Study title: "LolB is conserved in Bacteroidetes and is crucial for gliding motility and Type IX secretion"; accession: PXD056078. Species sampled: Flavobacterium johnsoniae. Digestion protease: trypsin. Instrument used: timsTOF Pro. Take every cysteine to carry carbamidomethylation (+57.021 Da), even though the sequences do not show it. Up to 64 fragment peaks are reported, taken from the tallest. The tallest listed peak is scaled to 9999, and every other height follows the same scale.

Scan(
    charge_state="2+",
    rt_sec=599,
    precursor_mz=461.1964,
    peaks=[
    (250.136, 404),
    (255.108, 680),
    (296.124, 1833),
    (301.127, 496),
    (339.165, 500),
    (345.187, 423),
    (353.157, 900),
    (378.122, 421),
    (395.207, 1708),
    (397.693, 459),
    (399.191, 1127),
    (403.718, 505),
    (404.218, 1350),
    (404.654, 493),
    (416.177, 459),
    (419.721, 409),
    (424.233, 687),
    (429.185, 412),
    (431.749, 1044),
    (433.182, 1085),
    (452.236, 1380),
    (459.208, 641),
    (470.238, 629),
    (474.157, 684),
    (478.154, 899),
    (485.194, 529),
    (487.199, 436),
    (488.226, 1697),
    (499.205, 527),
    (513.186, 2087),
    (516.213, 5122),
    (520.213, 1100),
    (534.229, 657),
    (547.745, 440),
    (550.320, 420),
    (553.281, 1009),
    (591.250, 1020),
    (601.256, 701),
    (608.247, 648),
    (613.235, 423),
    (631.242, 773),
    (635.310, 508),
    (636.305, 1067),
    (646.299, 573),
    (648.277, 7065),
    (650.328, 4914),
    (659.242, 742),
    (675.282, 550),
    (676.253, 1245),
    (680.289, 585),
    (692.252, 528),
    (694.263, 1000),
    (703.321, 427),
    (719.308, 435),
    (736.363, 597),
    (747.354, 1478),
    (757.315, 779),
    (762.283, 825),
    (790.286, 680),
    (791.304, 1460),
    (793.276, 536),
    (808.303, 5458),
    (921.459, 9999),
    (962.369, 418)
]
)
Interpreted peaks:
* 296.124 = y2
* 433.182 = y3
* 520.213 = y4
* 591.250 = y5
* 648.277 = y6
* 808.303 = y7
* 404.654 = y7++
* 631.242 = y6-NH3
* 790.286 = y7-H2O
* 353.157 = int GASH
Interpretation: ICGASHYN
Estimated confidence: very strong
Mods: only the fixed ones; Elemental formula: C38H56N12O13S; Theoretical neutral mass: 920.3811 Da; Precursor error: -3.0 ppm; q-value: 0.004; Residues the ladder does not order: Y7-N8